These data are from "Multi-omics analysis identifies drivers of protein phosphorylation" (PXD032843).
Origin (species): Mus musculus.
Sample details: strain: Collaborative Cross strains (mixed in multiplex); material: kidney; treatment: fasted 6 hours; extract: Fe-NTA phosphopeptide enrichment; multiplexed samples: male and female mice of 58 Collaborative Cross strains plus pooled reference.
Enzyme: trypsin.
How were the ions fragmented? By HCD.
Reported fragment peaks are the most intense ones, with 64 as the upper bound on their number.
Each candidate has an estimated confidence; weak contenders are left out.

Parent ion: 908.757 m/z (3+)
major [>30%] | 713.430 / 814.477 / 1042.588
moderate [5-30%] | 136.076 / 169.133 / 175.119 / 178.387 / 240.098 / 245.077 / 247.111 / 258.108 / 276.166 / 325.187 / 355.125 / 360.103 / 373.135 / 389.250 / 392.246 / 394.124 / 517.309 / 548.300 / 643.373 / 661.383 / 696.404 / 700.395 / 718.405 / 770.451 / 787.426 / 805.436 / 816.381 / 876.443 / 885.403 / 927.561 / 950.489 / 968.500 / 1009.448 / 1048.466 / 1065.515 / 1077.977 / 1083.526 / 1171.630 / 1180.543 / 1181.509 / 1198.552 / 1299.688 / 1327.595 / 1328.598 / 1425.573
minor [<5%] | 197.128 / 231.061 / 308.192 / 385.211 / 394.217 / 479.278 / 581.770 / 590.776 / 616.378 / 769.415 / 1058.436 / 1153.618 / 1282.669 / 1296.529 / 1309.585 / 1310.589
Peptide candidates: {"[+304.2071]-SSS[+79.9663]LGSYDDEQEDLTPVQLTR": "high, 98%"}
Matched intensity: 79% | Source protein: Protein FAM13A (Fam13a, Q8BGI4) | Species: Mus musculus | Measured neutral mass: 2723.249 Da
Ion assignments:
mz,ion
175.12,y1
276.17,y2
389.25,y3
517.31,y4
616.38,y5
713.43,y6
814.48,y7
927.56,y8
1042.59,y9
1171.63,y10
1299.69,y11
392.25,b1
479.28,b2
816.38,b5
1181.51,b8
1296.53,b9
1425.57,b10
696.40,y6-NH3
1153.62,y10-H2O
1282.67,y11-NH3
548.30,b3-H3PO4
661.38,b4-H3PO4
718.41,b5-H3PO4
805.44,b6-H3PO4
885.40,b6-H2O
968.50,b7-H3PO4
1048.47,b7-H2O
1083.53,b8-H3PO4
1198.55,b9-H3PO4
1327.60,b10-H3PO4
169.13,internal PV-CO
197.13,internal PV
231.06,internal DD
240.10,internal EQ-H2O
245.08,internal DE
258.11,internal EQ
325.19,internal PVQ
355.13,internal DEQ-H2O
360.10,internal DDE
373.14,internal DEQ
394.12,internal YDD
136.08,immonium Y
1328.60,b10-H3PO4+i